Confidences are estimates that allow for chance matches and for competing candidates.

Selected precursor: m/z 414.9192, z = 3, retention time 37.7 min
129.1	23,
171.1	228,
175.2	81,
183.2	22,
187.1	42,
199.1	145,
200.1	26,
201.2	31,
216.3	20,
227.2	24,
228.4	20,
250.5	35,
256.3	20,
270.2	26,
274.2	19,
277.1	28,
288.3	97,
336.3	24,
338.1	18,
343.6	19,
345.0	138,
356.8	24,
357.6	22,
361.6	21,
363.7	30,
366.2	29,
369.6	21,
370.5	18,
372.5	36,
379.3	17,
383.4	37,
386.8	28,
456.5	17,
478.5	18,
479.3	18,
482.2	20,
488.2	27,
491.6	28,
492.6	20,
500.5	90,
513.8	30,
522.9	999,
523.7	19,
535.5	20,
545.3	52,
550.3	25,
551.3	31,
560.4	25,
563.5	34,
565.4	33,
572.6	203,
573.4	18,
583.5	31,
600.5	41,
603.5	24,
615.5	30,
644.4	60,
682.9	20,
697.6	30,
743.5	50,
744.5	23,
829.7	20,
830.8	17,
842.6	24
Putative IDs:
- VVSKDVDVILR 99%
Mods: none
Molecular formula: C55H99N15O17
Mass error: +1.2 ppm
Share of listed intensity explained: 58%
Bonds covered: 7 of 10
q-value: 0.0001
Neutral mass: 1241.736 Da
Order not fixed by the main ion series: S3-V6
Labelled peaks: a2 (171.1), y1 (175.2), b2 (199.1), y2-H2O (270.2), y2 (288.3), y4 (500.5), y9 2+ (522.9), y10 2+ (572.6), y5 (615.5), b7 (743.5), b7 isotope (744.5), b8 (842.6)

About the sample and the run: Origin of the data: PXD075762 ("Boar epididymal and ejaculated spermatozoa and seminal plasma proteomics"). Derived from Sus scrofa domesticus. Sample details: strain: Pietrain; material: epididymal spermatozoa; health: mature fertile; fraction: gel band 14; extract: SDS extraction, SDS-PAGE in-gel tryptic digest. For digestion, trypsin was used. Run on LTQ Orbitrap Velos, fragmented with CID. Expect fragment mass errors of up to 0.5 m/z.